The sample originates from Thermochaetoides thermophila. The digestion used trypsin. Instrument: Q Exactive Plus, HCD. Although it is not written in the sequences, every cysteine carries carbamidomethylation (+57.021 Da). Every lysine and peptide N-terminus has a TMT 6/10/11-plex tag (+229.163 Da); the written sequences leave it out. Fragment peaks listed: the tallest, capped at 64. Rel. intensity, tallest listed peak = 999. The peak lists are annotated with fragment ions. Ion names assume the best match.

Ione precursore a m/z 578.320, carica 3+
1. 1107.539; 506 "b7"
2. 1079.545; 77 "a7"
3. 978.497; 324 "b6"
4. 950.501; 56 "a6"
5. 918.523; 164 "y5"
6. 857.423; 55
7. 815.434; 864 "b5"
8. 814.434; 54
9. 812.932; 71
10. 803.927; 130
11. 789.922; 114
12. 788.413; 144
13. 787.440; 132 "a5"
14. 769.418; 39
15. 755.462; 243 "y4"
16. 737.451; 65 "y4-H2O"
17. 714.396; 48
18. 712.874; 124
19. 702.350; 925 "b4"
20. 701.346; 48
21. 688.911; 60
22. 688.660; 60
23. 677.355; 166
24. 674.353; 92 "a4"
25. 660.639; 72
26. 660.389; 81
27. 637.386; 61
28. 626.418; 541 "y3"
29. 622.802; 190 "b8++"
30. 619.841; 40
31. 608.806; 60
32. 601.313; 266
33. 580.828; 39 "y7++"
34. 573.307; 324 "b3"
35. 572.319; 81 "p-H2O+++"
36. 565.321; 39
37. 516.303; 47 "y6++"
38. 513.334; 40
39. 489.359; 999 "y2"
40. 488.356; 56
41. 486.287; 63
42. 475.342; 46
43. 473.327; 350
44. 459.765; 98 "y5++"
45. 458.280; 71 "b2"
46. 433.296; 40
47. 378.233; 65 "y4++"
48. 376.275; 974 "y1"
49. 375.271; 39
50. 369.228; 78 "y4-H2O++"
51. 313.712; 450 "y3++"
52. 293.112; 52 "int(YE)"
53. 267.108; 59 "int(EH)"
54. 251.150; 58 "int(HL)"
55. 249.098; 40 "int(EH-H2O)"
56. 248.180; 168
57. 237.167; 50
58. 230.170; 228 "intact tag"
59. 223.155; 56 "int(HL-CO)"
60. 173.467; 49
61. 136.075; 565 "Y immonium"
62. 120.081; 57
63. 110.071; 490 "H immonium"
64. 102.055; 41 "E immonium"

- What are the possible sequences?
  LDDEIYEHLK
Assignment confidence: confident
Also possible: n/a

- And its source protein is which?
  Protein PBDC1 homolog (CTHT_0018130, G0S2Q9, Chaetomium thermophilum), residues 52 to 61.

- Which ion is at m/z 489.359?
  The ion observed at m/z 489.359 is y2. It represents the last 2 residues (LK), charge 1+.